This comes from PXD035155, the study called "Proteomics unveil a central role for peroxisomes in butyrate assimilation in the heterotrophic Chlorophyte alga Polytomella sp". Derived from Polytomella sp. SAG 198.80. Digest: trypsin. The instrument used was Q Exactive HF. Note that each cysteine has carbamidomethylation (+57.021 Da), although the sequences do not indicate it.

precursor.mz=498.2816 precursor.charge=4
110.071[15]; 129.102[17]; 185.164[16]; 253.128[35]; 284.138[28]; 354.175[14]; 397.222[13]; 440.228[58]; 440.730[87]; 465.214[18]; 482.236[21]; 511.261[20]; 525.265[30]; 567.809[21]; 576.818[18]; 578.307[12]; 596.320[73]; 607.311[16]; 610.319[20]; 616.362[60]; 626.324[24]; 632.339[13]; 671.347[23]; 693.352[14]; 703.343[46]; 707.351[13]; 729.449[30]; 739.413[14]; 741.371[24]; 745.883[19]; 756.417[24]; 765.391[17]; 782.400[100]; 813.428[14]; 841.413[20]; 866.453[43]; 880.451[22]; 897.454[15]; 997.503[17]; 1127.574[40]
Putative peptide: LVHAAIEKDFHIGEGLLK (tentative, 60%)
Precursor neutral mass: 1989.097 Da
Fragment matches:
* 110.071 = imm H
* 129.102 = y1-H2O
* 185.164 = a2
* 616.362 = y6
* 729.449 = y7